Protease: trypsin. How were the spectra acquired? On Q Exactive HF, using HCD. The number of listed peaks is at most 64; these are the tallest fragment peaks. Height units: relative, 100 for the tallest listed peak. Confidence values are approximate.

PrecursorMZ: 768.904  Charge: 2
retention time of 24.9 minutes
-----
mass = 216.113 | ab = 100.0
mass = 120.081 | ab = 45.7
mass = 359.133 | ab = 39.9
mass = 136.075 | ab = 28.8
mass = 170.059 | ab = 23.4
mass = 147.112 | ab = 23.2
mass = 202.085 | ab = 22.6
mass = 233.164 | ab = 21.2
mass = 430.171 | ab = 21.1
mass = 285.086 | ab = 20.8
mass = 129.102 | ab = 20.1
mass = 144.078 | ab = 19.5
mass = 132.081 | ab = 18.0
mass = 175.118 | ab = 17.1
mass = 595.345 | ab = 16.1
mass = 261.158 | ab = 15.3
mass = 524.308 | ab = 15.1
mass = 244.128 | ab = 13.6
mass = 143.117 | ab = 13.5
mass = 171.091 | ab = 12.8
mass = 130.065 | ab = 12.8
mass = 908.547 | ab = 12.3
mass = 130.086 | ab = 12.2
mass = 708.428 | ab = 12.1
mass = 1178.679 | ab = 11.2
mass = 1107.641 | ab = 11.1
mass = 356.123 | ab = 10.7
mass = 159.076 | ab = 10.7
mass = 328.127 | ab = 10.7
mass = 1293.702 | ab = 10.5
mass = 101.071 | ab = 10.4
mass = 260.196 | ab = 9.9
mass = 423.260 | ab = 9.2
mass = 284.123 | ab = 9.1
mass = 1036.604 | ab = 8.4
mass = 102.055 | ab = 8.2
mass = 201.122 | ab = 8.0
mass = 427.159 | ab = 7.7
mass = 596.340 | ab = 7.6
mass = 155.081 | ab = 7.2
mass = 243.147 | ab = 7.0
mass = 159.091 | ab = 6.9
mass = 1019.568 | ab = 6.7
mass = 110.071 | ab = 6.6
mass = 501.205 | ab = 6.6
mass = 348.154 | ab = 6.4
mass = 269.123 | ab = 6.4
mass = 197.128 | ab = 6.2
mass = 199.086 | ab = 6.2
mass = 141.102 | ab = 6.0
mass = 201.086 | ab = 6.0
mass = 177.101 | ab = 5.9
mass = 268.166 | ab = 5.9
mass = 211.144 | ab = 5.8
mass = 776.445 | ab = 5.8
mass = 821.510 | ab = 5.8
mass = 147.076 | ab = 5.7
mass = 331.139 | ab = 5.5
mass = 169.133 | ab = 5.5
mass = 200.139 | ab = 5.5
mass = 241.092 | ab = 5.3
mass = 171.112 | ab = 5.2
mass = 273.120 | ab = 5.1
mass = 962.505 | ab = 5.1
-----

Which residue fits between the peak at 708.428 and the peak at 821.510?
Gap of 113.082 observed, consistent with residue mass 113.084 for leucine or isoleucine (L/I).

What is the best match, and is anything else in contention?
(cam)-WDAAQSLLATYIK, 90%

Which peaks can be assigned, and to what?
216.113 is a1 | 359.133 is b2 | 136.075 is Imm-Y | 147.112 is y1 | 430.171 is b3 | 129.102 is y1-H2O | 595.345 is y5 | 524.308 is y4 | 908.547 is y8 | 130.086 is y1-NH3 | 708.428 is y6 | 1178.679 is y11 | 1107.641 is y10 | 1293.702 is y12 | 101.071 is Imm-Q | 260.196 is y2 | 423.260 is y3 | 1036.604 is y9 | 201.122 is int(SL) | 159.091 is Imm-W | 1019.568 is y9-NH3 | 501.205 is b4 | 821.510 is y7 | 331.139 is a2

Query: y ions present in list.
y1, y2, y3, y4, y5, y6, y7, y8, y9, y10, y11 and y12.

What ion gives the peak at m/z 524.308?
Assignment for m/z 524.308: y4, i.e. the last 4 residues (TYIK), charge 1+.